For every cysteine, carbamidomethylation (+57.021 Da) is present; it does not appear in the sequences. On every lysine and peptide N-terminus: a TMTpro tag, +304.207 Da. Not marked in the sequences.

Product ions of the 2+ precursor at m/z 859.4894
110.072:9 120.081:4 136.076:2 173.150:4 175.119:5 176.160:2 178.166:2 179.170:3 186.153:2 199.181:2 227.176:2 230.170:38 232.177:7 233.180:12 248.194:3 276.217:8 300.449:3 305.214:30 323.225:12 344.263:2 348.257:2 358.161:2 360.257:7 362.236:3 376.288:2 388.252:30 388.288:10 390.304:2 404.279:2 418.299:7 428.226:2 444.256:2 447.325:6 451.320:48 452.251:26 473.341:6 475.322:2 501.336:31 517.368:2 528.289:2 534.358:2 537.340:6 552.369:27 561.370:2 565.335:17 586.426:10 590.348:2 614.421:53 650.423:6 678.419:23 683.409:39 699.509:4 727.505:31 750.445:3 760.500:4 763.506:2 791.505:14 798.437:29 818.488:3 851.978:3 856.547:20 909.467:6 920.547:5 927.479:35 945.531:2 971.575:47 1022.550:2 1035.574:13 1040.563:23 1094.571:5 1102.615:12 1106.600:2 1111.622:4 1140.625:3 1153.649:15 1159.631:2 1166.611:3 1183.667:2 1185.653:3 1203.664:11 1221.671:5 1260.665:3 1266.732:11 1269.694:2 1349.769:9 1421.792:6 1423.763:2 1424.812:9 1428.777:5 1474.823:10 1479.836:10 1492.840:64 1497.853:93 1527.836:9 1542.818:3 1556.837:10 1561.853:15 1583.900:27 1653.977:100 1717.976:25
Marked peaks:
* 451.320 = y1 +K
* 552.369 = y2 +T
* 683.409 = y3 +M
* 798.437 = y4 +D
* 927.479 = y5 +E
* 1040.563 = y6 +I
* 1153.649 = y7 +L
* 1266.732 = y8 +L
* 452.251 = b1 +M(+15.99)
* 565.335 = b2 +L
* 678.419 = b3 +L
* 791.505 = b4 +I
* 920.547 = b5 +E
* 1035.574 = b6 +D
* 1166.611 = b7 +M
* 534.358 = y2-H2O
* 909.467 = y5-H2O
* 1022.550 = y6-H2O
* 501.336 = b2-CH4SO
* 614.421 = b3-CH4SO
* 727.505 = b4-CH4SO
* 856.547 = b5-CH4SO
* 971.575 = b6-CH4SO
* 1102.615 = b7-CH4SO
* 1203.664 = b8-CH4SO
* 537.340 = a2
* 650.423 = a3
* 763.506 = a4
* 1717.976 = precursor
* 358.161 = int. IED
* 305.214 = intact tag
Call: M(+15.99)LLIEDMTK
Probability correct: 0.99
Theoretical neutral mass: 1716.9651 Da; Error: -0.5 ppm; Share of listed intensity explained: 49%; From protein: Titin (TTN, Q8WZ42); Protein positions: 2411-2419; Organism: Homo sapiens; Precursor neutral mass: 1716.964 Da; Residues whose order the peaks leave open: none

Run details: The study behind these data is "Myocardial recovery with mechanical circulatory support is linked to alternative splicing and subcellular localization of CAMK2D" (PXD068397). The sample under study is from Homo sapiens. Digestion: trypsin. The mass spectrometer used for acquisition was Q Exactive HF-X. Peaks come from MaxQuant's processed lists, in which most multiply charged fragments are given as 1+.